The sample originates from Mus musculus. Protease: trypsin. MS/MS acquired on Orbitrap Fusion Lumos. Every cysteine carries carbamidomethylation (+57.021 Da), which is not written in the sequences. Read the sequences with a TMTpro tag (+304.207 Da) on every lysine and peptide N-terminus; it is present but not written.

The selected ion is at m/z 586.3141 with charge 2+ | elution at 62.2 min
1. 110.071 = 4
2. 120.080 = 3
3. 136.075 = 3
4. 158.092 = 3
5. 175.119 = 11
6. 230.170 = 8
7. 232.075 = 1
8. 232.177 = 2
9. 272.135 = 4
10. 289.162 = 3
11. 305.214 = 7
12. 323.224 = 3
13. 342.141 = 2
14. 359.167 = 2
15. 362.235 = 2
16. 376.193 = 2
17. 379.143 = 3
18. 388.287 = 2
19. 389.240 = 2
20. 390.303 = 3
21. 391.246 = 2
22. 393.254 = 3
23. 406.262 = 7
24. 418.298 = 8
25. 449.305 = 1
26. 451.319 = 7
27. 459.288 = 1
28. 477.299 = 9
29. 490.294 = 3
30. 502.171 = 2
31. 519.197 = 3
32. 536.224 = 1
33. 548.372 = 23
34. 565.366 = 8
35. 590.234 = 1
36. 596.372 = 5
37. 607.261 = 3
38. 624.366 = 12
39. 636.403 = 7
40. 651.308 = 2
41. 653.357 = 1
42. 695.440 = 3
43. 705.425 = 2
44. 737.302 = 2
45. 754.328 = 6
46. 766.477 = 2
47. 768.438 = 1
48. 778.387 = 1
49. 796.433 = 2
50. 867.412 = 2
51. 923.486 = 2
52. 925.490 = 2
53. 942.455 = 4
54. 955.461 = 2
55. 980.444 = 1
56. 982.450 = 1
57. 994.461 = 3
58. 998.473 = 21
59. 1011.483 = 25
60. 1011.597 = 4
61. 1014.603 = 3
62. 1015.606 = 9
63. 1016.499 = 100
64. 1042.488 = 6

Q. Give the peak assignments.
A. 175.119 (y1+) | 565.366 (b2+) | 418.298 (b1+) | 305.214 (intact tag) | 636.403 (b3+) | 754.328 (y6+) | 272.135 (y2-NH3+) | 519.197 (y4-NH3+) | 120.080 (imm. F) | 390.303 (a1+) | 158.092 (y1-NH3+) | 607.261 (y5+) | 289.162 (y2+) | 359.167 (y3-NH3+) | 376.193 (y3+) | 737.302 (y6-NH3+) | 796.433 (b4+) | 590.234 (y5-NH3+) | 768.438 (a4+) | 536.224 (y4+)

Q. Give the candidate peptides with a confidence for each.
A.
* LFACSNR (confident, 99%)

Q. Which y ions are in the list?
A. y1, y2, y3, y4, y5 and y6.

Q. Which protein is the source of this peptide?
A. Gelsolin (Gsn, P13020), residues 667 to 673.

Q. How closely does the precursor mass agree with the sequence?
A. Taking 586.3143 as the calculated m/z, the error equals -0.3 ppm.